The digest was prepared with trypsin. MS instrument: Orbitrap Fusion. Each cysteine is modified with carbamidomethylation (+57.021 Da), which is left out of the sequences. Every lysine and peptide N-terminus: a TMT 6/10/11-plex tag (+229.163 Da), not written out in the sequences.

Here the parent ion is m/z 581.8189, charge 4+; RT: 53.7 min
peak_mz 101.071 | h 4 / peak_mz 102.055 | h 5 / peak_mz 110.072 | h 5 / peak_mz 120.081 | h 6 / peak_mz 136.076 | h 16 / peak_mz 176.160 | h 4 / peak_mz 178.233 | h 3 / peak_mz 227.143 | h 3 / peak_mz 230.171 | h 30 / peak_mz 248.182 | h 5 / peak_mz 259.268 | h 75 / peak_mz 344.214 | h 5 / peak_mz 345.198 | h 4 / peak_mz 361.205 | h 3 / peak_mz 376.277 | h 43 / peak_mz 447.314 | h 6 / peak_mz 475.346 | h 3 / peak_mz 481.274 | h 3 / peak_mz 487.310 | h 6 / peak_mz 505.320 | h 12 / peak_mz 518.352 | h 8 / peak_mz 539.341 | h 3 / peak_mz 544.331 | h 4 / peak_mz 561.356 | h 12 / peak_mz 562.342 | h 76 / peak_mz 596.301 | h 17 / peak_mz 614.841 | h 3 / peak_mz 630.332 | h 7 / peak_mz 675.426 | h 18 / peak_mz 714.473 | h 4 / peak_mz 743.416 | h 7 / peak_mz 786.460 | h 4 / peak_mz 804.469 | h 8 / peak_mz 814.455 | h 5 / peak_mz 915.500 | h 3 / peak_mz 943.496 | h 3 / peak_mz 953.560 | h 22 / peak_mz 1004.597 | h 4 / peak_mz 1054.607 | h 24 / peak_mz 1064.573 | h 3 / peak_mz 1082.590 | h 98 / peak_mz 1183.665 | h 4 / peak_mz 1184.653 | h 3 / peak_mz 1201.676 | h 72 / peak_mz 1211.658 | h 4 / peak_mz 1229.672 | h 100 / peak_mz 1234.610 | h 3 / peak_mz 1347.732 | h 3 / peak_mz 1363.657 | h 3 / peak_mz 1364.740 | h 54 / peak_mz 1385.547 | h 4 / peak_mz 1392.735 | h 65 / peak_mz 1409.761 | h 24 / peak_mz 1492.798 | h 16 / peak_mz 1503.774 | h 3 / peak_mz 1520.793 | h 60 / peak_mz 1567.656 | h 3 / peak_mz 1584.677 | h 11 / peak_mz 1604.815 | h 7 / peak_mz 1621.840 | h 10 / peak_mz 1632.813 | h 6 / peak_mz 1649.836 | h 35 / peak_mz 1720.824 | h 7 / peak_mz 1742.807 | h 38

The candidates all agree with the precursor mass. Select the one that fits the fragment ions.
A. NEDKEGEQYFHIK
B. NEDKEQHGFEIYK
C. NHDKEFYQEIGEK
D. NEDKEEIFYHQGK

The answer is C. The counts of b and y ions that match are 2 for A, 3 for B, 13 for C and 3 for D.

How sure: confident
Peak identities: 101.071 [imm. Q]; 102.055 [imm. E]; 110.072 [imm. H]; 120.081 [imm. F]; 136.076 [imm. Y]; 230.171 [tag ion]; 344.214 [b1]; 376.277 [y1]; 481.274 [b2]; 487.310 [y2-H2O]; 505.320 [y2]; 544.331 [y3-H2O]; 562.342 [y3]; 596.301 [b3]; 675.426 [y4]; 786.460 [y5-H2O]; 804.469 [y5]; 915.500 [y6-NH3]; 953.560 [b4]; 1201.676 [a6]; 1211.658 [b6-H2O]; 1229.672 [b6]; 1364.740 [a7]; 1392.735 [b7]; 1492.798 [a8]; 1503.774 [b8-NH3]; 1520.793 [b8]; 1621.840 [a9]; 1632.813 [b9-NH3]; 1649.836 [b9]